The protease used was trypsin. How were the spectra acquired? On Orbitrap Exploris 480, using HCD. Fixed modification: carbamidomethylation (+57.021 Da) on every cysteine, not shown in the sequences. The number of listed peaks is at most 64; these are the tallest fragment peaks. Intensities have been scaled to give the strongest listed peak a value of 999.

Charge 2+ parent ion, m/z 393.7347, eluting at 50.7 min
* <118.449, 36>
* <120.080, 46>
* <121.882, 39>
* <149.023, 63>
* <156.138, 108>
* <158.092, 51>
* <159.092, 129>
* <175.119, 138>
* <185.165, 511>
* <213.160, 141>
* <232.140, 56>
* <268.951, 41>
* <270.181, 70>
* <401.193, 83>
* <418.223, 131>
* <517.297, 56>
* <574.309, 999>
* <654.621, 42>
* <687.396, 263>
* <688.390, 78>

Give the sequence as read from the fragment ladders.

Converting the precursor at m/z 393.7347 (2+) to neutral mass gives 785.455 Da.

y series | from C-terminus | start H2O + H+ (19.018):
y1 175.119: +156.101 = R
y2 232.140: +57.021 = G
y3 418.223: +186.083 = W
y4 517.297: +99.074 = V
y5 574.309: +57.012 = G
y6 687.396: +113.087 = L/I
From: last y ion; to: whole peptide (MH+); difference: 99.07 = V

Stepping through the b ions from the N-terminus, beginning from a proton (1.007):
b2 213.160: +212.153 = a gap (could be L/I + V, in either order)
b3 270.181: +57.021 = G

With a calculated mass of 785.455 Da, VLGVWGR is the matched peptide. The mass differences alone cannot distinguish L from I.

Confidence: very strong
What each peak is:
158.092 y1-NH3
159.092 imm(W)
175.119 y1
185.165 a2
213.160 b2
232.140 y2
270.181 b3
401.193 y3-NH3
418.223 y3
517.297 y4
574.309 y5
687.396 y6